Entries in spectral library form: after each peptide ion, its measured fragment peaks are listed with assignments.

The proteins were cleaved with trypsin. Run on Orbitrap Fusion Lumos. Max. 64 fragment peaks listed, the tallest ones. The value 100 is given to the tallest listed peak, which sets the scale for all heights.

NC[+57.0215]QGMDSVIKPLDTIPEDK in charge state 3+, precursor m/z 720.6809
mz=101.071 | intensity=6 | assignment=Imm-Q
mz=102.055 | intensity=6 | assignment=Imm-E
mz=120.081 | intensity=25
mz=129.102 | intensity=49 | assignment=y(1)-18
mz=130.086 | intensity=6 | assignment=y(1)-17
mz=132.077 | intensity=28
mz=133.043 | intensity=10 | assignment=Imm-C(cam)
mz=147.113 | intensity=12 | assignment=y(1)
mz=159.076 | intensity=7
mz=159.091 | intensity=8
mz=178.212 | intensity=12
mz=183.149 | intensity=6
mz=197.128 | intensity=6
mz=219.149 | intensity=24
mz=227.103 | intensity=6
mz=242.186 | intensity=5
mz=244.165 | intensity=17
mz=247.085 | intensity=6 | assignment=a(2)
mz=247.143 | intensity=6
mz=262.140 | intensity=25 | assignment=y(2)
mz=275.080 | intensity=26 | assignment=b(2)
mz=289.097 | intensity=7
mz=326.171 | intensity=7 | assignment=int. PLD
mz=341.091 | intensity=8
mz=342.130 | intensity=13 | assignment=int. PED
mz=401.287 | intensity=9
mz=403.141 | intensity=7 | assignment=b(3)
mz=417.091 | intensity=9
mz=426.193 | intensity=6
mz=427.219 | intensity=9 | assignment=int. PLDT
mz=470.220 | intensity=11 | assignment=y(4)-18
mz=488.234 | intensity=100 | assignment=y(4)
mz=514.270 | intensity=9 | assignment=y(9)(2+)
mz=514.371 | intensity=6
mz=540.299 | intensity=9 | assignment=int. PLDTI
mz=583.225 | intensity=6
mz=603.171 | intensity=8
mz=668.401 | intensity=15
mz=676.170 | intensity=5
mz=702.367 | intensity=8 | assignment=y(6)
mz=715.387 | intensity=15
mz=747.215 | intensity=5
mz=748.472 | intensity=13
mz=785.425 | intensity=6 | assignment=y(14)(2+)
mz=817.396 | intensity=7 | assignment=y(7)
mz=844.427 | intensity=9
mz=863.497 | intensity=16
mz=880.465 | intensity=7
mz=992.532 | intensity=15
mz=1016.483 | intensity=44
mz=1027.532 | intensity=40 | assignment=y(9)
mz=1028.551 | intensity=25
mz=1115.535 | intensity=6
mz=1152.559 | intensity=12
mz=1153.578 | intensity=8
mz=1155.621 | intensity=8
mz=1155.630 | intensity=11 | assignment=y(10)
mz=1156.648 | intensity=6
mz=1268.701 | intensity=12 | assignment=y(11)
mz=1422.648 | intensity=42
mz=1625.796 | intensity=26
mz=1717.709 | intensity=38
mz=1757.892 | intensity=23 | assignment=y(16)
mz=1868.931 | intensity=14 | assignment=y(17)-17
Conf.: confident

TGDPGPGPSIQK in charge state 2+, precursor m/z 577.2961
mz=110.071 | intensity=17
mz=110.160 | intensity=2
mz=113.336 | intensity=2
mz=127.086 | intensity=4 | assignment=int. PG-28
mz=128.404 | intensity=3
mz=129.102 | intensity=12 | assignment=y(1)-18
mz=130.086 | intensity=7 | assignment=y(1)-17
mz=131.081 | intensity=5 | assignment=a(2)
mz=136.075 | intensity=16
mz=147.113 | intensity=16 | assignment=y(1)
mz=148.150 | intensity=5
mz=155.081 | intensity=9 | assignment=int. PG
mz=159.076 | intensity=9 | assignment=b(2)
mz=179.244 | intensity=4
mz=185.092 | intensity=4 | assignment=int. PS
mz=202.119 | intensity=3
mz=232.116 | intensity=4
mz=232.142 | intensity=4
mz=239.114 | intensity=8
mz=249.099 | intensity=4
mz=258.143 | intensity=6 | assignment=y(2)-17
mz=267.107 | intensity=6
mz=274.102 | intensity=22 | assignment=b(3)
mz=363.709 | intensity=21 | assignment=y(7)(2+)
mz=375.225 | intensity=4
mz=392.722 | intensity=4
mz=568.808 | intensity=16
mz=572.338 | intensity=10 | assignment=y(5)
mz=629.360 | intensity=6 | assignment=y(6)
mz=711.319 | intensity=4
mz=726.414 | intensity=41 | assignment=y(7)
mz=783.432 | intensity=37 | assignment=y(8)
mz=822.398 | intensity=4
mz=880.489 | intensity=100 | assignment=y(9)
mz=886.454 | intensity=7
mz=891.446 | intensity=6
mz=916.509 | intensity=7
mz=1017.556 | intensity=8
Conf.: confident

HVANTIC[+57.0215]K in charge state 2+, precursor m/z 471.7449
mz=100.033 | intensity=5
mz=102.671 | intensity=4
mz=105.651 | intensity=5
mz=110.063 | intensity=6
mz=110.071 | intensity=77 | assignment=Imm-H
mz=117.516 | intensity=6
mz=129.102 | intensity=24 | assignment=y(1)-18
mz=129.570 | intensity=6
mz=130.086 | intensity=19 | assignment=y(1)-17
mz=133.042 | intensity=15 | assignment=Imm-C(cam)
mz=147.112 | intensity=14 | assignment=y(1)
mz=164.118 | intensity=12
mz=178.192 | intensity=18
mz=209.139 | intensity=70 | assignment=a(2)
mz=237.134 | intensity=34 | assignment=b(2)
mz=247.223 | intensity=9
mz=269.126 | intensity=8 | assignment=int. ANT-18
mz=287.133 | intensity=14 | assignment=int. ANT
mz=289.133 | intensity=10 | assignment=y(2)-18
mz=307.143 | intensity=66 | assignment=y(2)
mz=422.214 | intensity=12 | assignment=b(4)
mz=455.222 | intensity=9
mz=523.263 | intensity=17 | assignment=b(5)
mz=706.356 | intensity=38 | assignment=y(6)
mz=792.842 | intensity=9
mz=805.421 | intensity=13 | assignment=y(7)
mz=941.483 | intensity=100
Conf.: confident

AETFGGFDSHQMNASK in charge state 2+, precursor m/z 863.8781
mz=120.081 | intensity=8 | assignment=Imm-F
mz=129.102 | intensity=4 | assignment=y(1)-18
mz=130.086 | intensity=4 | assignment=y(1)-17
mz=147.112 | intensity=6 | assignment=y(1)
mz=155.081 | intensity=2
mz=158.092 | intensity=3
mz=173.092 | intensity=12 | assignment=a(2)
mz=175.119 | intensity=19
mz=178.214 | intensity=3
mz=200.139 | intensity=5
mz=201.087 | intensity=26 | assignment=b(2)
mz=221.129 | intensity=14
mz=228.133 | intensity=6
mz=234.145 | intensity=10 | assignment=y(2)
mz=249.122 | intensity=4
mz=271.176 | intensity=4
mz=284.124 | intensity=13 | assignment=b(3)-18
mz=288.202 | intensity=5
mz=302.133 | intensity=15 | assignment=b(3)
mz=305.181 | intensity=5 | assignment=y(3)
mz=349.101 | intensity=3
mz=390.212 | intensity=5
mz=391.216 | intensity=9
mz=414.196 | intensity=8
mz=419.221 | intensity=5 | assignment=y(4)
mz=432.216 | intensity=4
mz=433.206 | intensity=5
mz=436.229 | intensity=10
mz=448.233 | intensity=16
mz=449.235 | intensity=21
mz=450.233 | intensity=35
mz=547.236 | intensity=3
mz=548.232 | intensity=7
mz=550.265 | intensity=8 | assignment=y(5)
mz=551.254 | intensity=3
mz=576.226 | intensity=3
mz=611.260 | intensity=4 | assignment=y(11)(2+)
mz=618.268 | intensity=4
mz=619.268 | intensity=4
mz=639.779 | intensity=5 | assignment=y(12)(2+)
mz=660.318 | intensity=4 | assignment=y(6)-18
mz=661.307 | intensity=6
mz=672.279 | intensity=3
mz=678.330 | intensity=7 | assignment=y(6)
mz=689.316 | intensity=3
mz=713.310 | intensity=2 | assignment=y(13)(2+)
mz=713.819 | intensity=3
mz=729.292 | intensity=7
mz=749.375 | intensity=2
mz=772.423 | intensity=4
mz=815.381 | intensity=5 | assignment=y(7)
mz=821.408 | intensity=3
mz=828.383 | intensity=7
mz=845.418 | intensity=8
mz=846.399 | intensity=100
mz=860.337 | intensity=4
mz=902.411 | intensity=11 | assignment=y(8)
mz=1017.439 | intensity=8 | assignment=y(9)
mz=1045.404 | intensity=4
mz=1164.500 | intensity=5 | assignment=y(10)
mz=1221.520 | intensity=9 | assignment=y(11)
mz=1261.532 | intensity=4 | assignment=y(12)-17
mz=1278.546 | intensity=21 | assignment=y(12)
mz=1425.613 | intensity=4 | assignment=y(13)
Conf.: confident